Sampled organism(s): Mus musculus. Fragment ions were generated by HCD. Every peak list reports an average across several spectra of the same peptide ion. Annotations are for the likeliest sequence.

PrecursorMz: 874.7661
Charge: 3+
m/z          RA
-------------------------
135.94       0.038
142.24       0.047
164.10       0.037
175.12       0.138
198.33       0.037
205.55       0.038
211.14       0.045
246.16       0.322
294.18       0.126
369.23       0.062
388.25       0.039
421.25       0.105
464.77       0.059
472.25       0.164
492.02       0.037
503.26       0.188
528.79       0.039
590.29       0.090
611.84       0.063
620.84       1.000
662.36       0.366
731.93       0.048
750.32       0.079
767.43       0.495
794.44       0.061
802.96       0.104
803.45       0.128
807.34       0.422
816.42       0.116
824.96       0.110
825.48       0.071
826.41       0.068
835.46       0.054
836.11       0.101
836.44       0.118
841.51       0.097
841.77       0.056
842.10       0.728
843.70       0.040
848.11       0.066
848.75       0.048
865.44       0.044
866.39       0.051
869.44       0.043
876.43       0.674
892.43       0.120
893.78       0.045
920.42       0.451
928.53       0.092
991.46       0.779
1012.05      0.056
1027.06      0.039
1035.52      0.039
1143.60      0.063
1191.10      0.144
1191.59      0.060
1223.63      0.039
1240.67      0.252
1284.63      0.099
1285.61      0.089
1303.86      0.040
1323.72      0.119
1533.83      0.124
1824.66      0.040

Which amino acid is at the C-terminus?
Arginine, R.

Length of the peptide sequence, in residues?
Length: 21 residues.

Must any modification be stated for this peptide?
Yes. To report: an iTRAQ 4-plex tag on the N-terminus, carbamidomethylation on C5, phosphorylation on T11 and an iTRAQ 4-plex tag on K17.

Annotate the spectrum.
  175.12 y1
  472.25 y4
  421.25 y6 2+
  928.53 y7
  464.77 y7 2+
  528.79 y8 2+
  1240.67 y10
  620.84 y10 2+
  816.42 y13 2+
  246.16 b1
  503.26 b3
  590.29 b4
  750.32 b5
  807.34 b6
  920.42 b7
  991.46 b8
  1223.63 y10-NH3
  611.84 y10-H2O 2+
  1323.72 y11-H3PO4
  662.36 y11-H3PO4 2+
  1533.83 y13-H3PO4
  767.43 y13-H3PO4 2+
  1284.63 b11-H3PO4
  892.43 a7
  842.10 parent-H3PO4 3+
  211.14 internal PL

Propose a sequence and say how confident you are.
[iTRAQ4plex]-TQESC[Carbamidomethyl]GIAPLT[Phospho]PSQSPK[iTRAQ4plex]PEAR
Posterior probability: 0.99
Other candidates: none

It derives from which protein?
Heat shock 70 kDa protein 12B (Hspa12b, Q9CZJ2), residues 32 to 52.

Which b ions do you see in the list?
b1, b3, b4, b5, b6, b7 and b8.

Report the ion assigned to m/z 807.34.
The peak at m/z 807.34 is assigned to b6, which represents the first 6 residues (TQESCG), charge 1+.